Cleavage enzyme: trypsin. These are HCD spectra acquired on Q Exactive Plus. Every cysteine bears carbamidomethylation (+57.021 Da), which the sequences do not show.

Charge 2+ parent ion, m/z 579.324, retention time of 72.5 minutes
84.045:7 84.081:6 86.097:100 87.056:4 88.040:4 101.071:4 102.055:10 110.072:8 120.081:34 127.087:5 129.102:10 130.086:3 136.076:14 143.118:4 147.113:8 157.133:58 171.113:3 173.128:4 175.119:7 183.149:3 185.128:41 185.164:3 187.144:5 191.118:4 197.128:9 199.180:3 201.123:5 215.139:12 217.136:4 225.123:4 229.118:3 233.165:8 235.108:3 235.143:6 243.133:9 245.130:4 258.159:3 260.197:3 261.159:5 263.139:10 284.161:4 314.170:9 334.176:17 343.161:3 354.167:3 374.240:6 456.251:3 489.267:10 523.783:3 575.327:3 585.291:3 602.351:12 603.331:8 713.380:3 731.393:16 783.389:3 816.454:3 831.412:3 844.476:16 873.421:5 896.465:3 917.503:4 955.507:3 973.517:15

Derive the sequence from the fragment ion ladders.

The 2+ precursor at m/z 579.324 corresponds to a neutral mass of 1156.633 Da.

Reading from the C-terminal end, the y series starts at water plus a proton (19.018):
y1 147.113: +128.095 = K
y2 260.197: +113.084 = L/I
y3 374.240: +114.043 = N
y4 489.267: +115.027 = D
y5 602.351: +113.084 = L/I
y6 731.393: +129.042 = E
y7 844.476: +113.083 = L/I
y8 973.517: +129.041 = E
What is left from the last y ion to MH+: 184.12 = a mass that would fit A + L/I

The b-ion series, read from the N-terminus, with a start of 1.007 (one proton):
b2 185.128: +184.121 = a mass that would fit A + L/I
b3 314.170: +129.042 = E

So far the sequence reads (184.121 Da)ELELDNLK, with masses in place of the unread parts. Each L may be isoleucine.

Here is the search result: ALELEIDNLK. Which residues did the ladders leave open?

AL accounts for the 184.121 gap (calc. 184.121).
The whole peptide comes to 1156.634 Da, against 1156.633 measured.

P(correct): 0.99
Identified fragments:
84.045,immonium E-H2O
84.081,immonium K-NH3
86.097,immonium L/I
87.056,immonium N
88.040,immonium D
102.055,immonium E
129.102,y1-H2O
130.086,y1-NH3
147.113,y1
157.133,a2
185.128,b2
201.123,internal ID-CO
215.139,internal LE-CO
225.123,internal LE-H2O
229.118,internal ID
243.133,internal LE
260.197,y2
314.170,b3
343.161,internal IDN
374.240,y3
489.267,y4
602.351,y5
713.380,y6-H2O
731.393,y6
844.476,y7
955.507,y8-H2O
973.517,y8